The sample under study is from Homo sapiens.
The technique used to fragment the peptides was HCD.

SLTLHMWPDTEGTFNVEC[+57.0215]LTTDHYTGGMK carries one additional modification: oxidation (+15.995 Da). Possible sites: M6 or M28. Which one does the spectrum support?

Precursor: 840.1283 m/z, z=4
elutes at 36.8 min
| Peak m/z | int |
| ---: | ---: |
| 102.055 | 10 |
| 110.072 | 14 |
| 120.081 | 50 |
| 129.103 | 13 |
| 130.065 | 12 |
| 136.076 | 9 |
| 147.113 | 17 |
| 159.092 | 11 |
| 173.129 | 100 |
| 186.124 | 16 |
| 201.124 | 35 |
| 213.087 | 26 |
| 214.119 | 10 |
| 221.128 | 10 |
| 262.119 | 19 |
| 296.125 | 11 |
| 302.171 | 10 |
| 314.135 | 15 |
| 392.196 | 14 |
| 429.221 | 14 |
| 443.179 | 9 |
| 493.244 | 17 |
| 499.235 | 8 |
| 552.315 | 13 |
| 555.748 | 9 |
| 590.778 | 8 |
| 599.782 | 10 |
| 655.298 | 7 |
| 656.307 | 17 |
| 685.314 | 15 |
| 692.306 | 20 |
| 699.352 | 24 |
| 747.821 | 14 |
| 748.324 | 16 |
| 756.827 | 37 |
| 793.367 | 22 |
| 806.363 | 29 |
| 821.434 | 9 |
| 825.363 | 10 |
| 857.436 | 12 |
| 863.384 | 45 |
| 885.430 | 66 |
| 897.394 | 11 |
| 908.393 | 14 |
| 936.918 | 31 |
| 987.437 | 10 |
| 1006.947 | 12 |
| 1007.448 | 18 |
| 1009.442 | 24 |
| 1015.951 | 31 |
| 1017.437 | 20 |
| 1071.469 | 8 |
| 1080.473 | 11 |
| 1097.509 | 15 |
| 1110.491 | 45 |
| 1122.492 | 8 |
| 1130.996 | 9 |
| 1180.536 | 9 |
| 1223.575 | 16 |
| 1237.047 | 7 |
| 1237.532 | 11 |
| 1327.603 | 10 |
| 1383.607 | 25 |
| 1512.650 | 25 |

ion(s): y_15²⁺ at 863.384, b_7 at 885.430 and y_10 at 1110.491 | fits: M6 | does not fit: M28. Modification site M6, peptide SLTLHM[+15.9949]WPDTEGTFNVEC[+57.0215]LTTDHYTGGMK.

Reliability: high
Annotated peaks: 147.113 (y_1); 392.196 (y_4); 493.244 (y_5); 656.307 (y_6); 793.367 (y_7); 908.393 (y_8); 1009.442 (y_9); 1110.491 (y_10); 555.748 (y_10²⁺); 1223.575 (y_11); 1383.607 (y_12); 692.306 (y_12²⁺); 1512.650 (y_13); 756.827 (y_13²⁺); 806.363 (y_14²⁺); 863.384 (y_15²⁺); 936.918 (y_16²⁺); 987.437 (y_17²⁺); 1015.951 (y_18²⁺); 1080.473 (y_19²⁺); 1130.996 (y_20²⁺); 1237.047 (y_22²⁺); 201.124 (b_2); 302.171 (b_3); 552.315 (b_5); 699.352 (b_6); 885.430 (b_7); 1097.509 (b_9); 599.782 (b_10²⁺); 1327.603 (b_11); 129.103 (y_1-H2O); 747.821 (y_13-H2O²⁺); 1006.947 (y_18-H2O²⁺); 1007.448 (y_18-NH3²⁺); 1071.469 (y_19-H2O²⁺); 1122.492 (y_20-NH3²⁺); 821.434 (b_7-CH4SO); 590.778 (b_10-H2O²⁺); 655.298 (b_11-H2O²⁺); 173.129 (a_2); 857.436 (a_7); 186.124 (int NV-CO); 213.087 (int PD); 214.119 (int NV); 262.119 (int FN); 296.125 (int PDT-H2O); 314.135 (int PDT); 443.179 (int PDTE); 499.235 (int TLHM[+15.9949]); 102.055 (Imm-E); 110.072 (Imm-H); 120.081 (Imm-F); 136.076 (Imm-Y); 159.092 (Imm-W); 748.324 (y_13-H2O²⁺ 13C)